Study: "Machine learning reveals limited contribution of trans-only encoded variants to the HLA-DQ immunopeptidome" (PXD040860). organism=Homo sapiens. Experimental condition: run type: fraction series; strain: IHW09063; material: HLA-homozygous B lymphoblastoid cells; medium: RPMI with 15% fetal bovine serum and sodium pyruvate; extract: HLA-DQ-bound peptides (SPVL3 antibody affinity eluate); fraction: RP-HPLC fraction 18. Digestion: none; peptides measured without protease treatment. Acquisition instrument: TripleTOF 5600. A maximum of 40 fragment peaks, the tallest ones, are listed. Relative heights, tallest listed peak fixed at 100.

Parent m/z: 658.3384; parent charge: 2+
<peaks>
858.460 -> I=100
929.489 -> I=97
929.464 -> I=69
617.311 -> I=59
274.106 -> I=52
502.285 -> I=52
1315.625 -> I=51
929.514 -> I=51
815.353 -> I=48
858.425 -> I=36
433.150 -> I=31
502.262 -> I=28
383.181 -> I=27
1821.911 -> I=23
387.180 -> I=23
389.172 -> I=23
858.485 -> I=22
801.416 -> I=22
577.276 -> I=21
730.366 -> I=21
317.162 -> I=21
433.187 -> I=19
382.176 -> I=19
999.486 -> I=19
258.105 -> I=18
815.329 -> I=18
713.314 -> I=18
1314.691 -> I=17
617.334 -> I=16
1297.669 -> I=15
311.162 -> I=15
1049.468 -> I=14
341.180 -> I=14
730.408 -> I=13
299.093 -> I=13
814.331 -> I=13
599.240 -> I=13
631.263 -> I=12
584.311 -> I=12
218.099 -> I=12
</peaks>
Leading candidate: TDGLAGALDARQQ
P(correct): 0.99
Modified residues: none
Theoretical neutral mass: 1314.6528 Da
Protein's organism: Homo sapiens
Stretches of unproven order: T1-G3, A10-Q13
Peak assignments:
<peaks>
858.460 -> I=100 y8
929.489 -> I=97 y9
929.464 -> I=69 unknown
617.311 -> I=59 y5
274.106 -> I=52 b3
502.285 -> I=52 unknown
1315.625 -> I=51 unknown
929.514 -> I=51 unknown
815.353 -> I=48 unknown
858.425 -> I=36 unknown
433.150 -> I=31 unknown
502.262 -> I=28 y4
383.181 -> I=27 unknown
1821.911 -> I=23 unknown
387.180 -> I=23 b4
389.172 -> I=23 unknown
858.485 -> I=22 unknown
801.416 -> I=22 y7
577.276 -> I=21 unknown
730.366 -> I=21 y6
317.162 -> I=21 unknown
433.187 -> I=19 unknown
382.176 -> I=19 unknown
999.486 -> I=19 unknown
258.105 -> I=18 y2-17
815.329 -> I=18 unknown
713.314 -> I=18 unknown
1314.691 -> I=17 unknown
617.334 -> I=16 unknown
1297.669 -> I=15 unknown
311.162 -> I=15 unknown
1049.468 -> I=14 unknown
341.180 -> I=14 unknown
730.408 -> I=13 unknown
299.093 -> I=13 unknown
814.331 -> I=13 unknown
599.240 -> I=13 unknown
631.263 -> I=12 unknown
584.311 -> I=12 unknown
218.099 -> I=12 unknown
</peaks>